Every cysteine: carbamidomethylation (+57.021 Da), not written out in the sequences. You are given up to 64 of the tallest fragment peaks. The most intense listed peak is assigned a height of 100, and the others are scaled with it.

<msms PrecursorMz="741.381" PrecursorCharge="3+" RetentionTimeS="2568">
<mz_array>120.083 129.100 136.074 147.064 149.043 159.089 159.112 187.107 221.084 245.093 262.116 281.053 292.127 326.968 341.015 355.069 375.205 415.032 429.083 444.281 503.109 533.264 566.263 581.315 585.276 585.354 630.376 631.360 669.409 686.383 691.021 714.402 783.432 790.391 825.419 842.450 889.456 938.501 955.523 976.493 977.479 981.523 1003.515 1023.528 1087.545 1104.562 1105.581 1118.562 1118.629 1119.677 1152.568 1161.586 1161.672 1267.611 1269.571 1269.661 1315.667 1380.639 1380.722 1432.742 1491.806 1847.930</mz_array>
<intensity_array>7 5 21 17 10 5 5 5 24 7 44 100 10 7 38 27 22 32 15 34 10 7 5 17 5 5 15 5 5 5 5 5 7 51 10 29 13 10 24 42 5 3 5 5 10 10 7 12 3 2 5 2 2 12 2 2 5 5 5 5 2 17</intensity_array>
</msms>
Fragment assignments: 444.281 (y4+), 790.391 (y6+), 889.456 (y7+), 976.493 (y8+), 1104.562 (y9+), 1267.611 (y10+), 1847.930 (y15+), 262.116 (b2+), 375.205 (b3+), 842.450 (b7+), 955.523 (b8+), 1432.742 (b12+), 129.100 (y1-H2O+), 245.093 (b2-NH3+), 825.419 (b7-NH3+), 938.501 (b8-NH3+), 1315.667 (b11-H2O+), 159.112 (internal-SV-CO), 187.107 (internal-SV), 292.127 (internal-YQ), 120.083 (Imm-F), 136.074 (Imm-Y), 159.089 (Imm-W)
Call: FNLPLEQLYQSVCWPLSK
Match confidence: almost certain
Mods: only the fixed ones
Intensity explained: 47%
Order taken from the database: F1-N2, P4-Q7, C13-W14, P15-K18

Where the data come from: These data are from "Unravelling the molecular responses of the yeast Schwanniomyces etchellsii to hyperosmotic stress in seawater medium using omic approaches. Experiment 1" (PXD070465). Recorded for this sample: organism: Schwanniomyces etchellsii; strain: CECT 11406; material: yeast cells. The proteins were cleaved with trypsin. MS/MS acquired on TripleTOF 6600+.